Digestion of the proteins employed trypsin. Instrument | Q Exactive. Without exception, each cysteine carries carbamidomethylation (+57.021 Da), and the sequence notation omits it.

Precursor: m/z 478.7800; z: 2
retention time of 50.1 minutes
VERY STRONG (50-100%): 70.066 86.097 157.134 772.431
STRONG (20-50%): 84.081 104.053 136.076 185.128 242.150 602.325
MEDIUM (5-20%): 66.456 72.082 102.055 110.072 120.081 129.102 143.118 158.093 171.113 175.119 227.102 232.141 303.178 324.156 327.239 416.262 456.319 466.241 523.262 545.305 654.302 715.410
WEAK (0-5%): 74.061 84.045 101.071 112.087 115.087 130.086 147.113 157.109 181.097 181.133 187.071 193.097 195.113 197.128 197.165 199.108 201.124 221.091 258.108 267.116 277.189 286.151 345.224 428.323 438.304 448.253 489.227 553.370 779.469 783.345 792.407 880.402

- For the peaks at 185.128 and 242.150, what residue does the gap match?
  Measured gap 57.022 versus residue mass 57.021: a match to glycine (G).

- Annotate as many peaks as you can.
  84.045	immonium E-H2O
86.097	immonium L/I
102.055	immonium E
112.087	immonium R-NH3
143.118	internal LG-CO
157.109	y1-H2O
157.134	a2
158.093	y1-NH3
171.113	internal LG
175.119	y1
185.128	b2
187.071	internal GE
232.141	y2
242.150	b3
258.108	internal GEA
345.224	y3
416.262	y4
545.305	y5
602.325	y6
715.410	y7
772.431	y8

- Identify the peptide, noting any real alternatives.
  1) ALGLGEALGR	very strong
Probable co-eluting peptide: KLTIPPEMGYGAR (3+, m/z 478.26): y3 303.178, b4 456.319, y4 466.241, y5 523.262, b5 553.370, y6 654.302, b7 779.469, y7 783.345, y8 880.402